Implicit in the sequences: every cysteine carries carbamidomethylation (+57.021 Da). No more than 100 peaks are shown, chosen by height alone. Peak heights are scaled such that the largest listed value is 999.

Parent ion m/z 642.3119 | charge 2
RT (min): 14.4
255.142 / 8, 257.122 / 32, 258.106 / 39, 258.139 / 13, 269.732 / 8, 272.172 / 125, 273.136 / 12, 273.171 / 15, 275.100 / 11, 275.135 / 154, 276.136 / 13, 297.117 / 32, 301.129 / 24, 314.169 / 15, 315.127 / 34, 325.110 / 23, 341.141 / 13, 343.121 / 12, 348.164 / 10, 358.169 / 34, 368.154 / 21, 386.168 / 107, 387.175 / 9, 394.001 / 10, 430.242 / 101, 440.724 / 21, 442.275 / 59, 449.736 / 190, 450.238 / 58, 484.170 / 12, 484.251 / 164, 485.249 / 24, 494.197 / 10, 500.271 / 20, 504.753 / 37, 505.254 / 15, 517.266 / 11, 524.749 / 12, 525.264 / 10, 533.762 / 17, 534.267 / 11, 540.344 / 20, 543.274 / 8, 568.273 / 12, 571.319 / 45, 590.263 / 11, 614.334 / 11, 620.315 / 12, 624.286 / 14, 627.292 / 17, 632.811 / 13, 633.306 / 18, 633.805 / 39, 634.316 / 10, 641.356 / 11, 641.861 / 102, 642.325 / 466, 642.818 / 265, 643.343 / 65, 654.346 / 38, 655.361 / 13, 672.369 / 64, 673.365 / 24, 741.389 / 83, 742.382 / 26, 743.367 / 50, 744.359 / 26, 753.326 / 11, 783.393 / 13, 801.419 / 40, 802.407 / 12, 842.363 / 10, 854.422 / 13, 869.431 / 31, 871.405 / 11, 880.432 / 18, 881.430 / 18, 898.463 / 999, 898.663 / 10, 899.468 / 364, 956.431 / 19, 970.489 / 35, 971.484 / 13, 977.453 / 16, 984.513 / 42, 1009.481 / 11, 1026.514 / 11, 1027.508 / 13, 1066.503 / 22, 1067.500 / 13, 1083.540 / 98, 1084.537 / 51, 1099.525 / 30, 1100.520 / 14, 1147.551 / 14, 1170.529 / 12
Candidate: AEGQPETEGIPR
Confidence: very strong
PTMs: none | Calculated mass: 1282.6153 Da | Matched intensity: 52% | Backbone bonds with an ion: 8 of 11 | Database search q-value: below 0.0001 | Protein: Ribosomal RNA small subunit methyltransferase G (rsmG, Q1CVH7) | Organism: Myxococcus xanthus | Neutral mass: 1282.609 Da
Annotated peaks: 898.463 y8+, 899.468 y8+ M+1, 449.736 y8++, 272.172 y2+, 386.168 b4+, 1083.540 y10+, 672.369 y6+, 442.275 y4+, 450.238 y8++ M+1, 1084.537 y10+ M+1, 571.319 y5+, 801.419 y7+, 633.805 precursor-NH3++, 258.106 b3+, 654.346 y6-H2O+, 504.753 y9-H2O++, 1066.503 y10-NH3+, 368.154 b4-H2O+, 440.724 y8-H2O++, 633.306 precursor-H2O++, 533.762 y10-NH3++, 505.254 y9-H2O++ M+1, 1067.500 y10-NH3+ M+1, 1027.508 y9+ M+1, 783.393 y7-H2O+, 534.267 y10-NH3++ M+1, 1026.514 y9+, 1009.481 y9-NH3+, 842.363 b8+, 387.175 b4+ M+1, 255.142 y2-NH3+

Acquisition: The material is from Myxococcus xanthus DK 1622. Sample conditions: strain: DK1622 background; material: cells. Proteolysis: trypsin. The fragmentation method was HCD, and the measurements were made on Orbitrap Exploris 480.